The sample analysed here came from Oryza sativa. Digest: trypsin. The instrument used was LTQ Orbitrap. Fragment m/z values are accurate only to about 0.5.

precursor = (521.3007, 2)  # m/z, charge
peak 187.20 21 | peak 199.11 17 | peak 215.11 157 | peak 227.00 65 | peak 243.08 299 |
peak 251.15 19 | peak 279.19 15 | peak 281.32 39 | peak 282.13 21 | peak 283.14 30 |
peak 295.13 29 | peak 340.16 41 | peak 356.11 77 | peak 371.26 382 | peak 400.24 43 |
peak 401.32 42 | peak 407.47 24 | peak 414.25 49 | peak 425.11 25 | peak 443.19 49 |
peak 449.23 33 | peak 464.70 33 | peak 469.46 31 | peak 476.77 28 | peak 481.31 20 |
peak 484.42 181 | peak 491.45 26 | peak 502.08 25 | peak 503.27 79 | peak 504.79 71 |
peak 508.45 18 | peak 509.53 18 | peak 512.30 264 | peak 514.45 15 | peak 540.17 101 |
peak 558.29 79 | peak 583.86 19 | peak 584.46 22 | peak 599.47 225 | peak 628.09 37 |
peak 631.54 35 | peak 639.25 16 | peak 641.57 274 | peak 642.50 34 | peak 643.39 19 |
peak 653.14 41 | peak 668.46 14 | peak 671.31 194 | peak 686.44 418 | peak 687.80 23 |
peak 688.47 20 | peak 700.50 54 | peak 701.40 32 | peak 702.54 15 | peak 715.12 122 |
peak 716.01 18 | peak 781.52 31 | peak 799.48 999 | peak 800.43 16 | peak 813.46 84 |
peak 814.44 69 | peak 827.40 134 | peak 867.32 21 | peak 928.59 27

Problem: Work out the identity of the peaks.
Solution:
a2+	215.11
b2+	243.08
b3+	356.11
y3+	371.26
b4-H2O+	425.11
b4+	443.19
y4+	484.42
precursor-H2O++	512.30
b5-H2O+	540.17
b5+	558.29
y5+	599.47
b6+	671.31
y6+	686.44
y7-H2O+	781.52
y7+	799.48
y7+ 13C	800.43
y8+	928.59

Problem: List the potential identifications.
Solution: LELSDIPVR
Match probability: 0.99